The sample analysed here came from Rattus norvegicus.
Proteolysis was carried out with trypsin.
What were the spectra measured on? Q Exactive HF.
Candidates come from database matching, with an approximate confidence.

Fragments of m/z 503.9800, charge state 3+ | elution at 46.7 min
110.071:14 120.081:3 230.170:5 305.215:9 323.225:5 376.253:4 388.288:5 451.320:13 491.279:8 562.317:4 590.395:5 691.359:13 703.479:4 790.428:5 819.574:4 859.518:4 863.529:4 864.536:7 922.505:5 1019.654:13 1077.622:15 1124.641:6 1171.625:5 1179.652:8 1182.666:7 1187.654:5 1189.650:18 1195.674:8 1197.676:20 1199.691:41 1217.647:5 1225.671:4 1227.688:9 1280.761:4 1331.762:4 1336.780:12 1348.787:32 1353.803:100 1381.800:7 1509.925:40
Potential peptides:
  (+304.21)-ADAEVLRK(+304.21) (confidence 99%)
Molecular formula: C54[13C]14H118N14[15N]4O19; Precursor error: +0.7 ppm; Intensity explained: 25%; Precursor neutral mass: 1508.918 Da; Residues the ladder does not order: L6-R7
Peak annotations:
cleaved tag: 305.215
b1: 376.253
y1: 451.320
b2: 491.279
b3: 562.317
y2-NH3: 590.395
b4: 691.359
y3-NH3: 703.479
b5: 790.428
y4: 819.574
y6: 1019.654
parent: 1509.925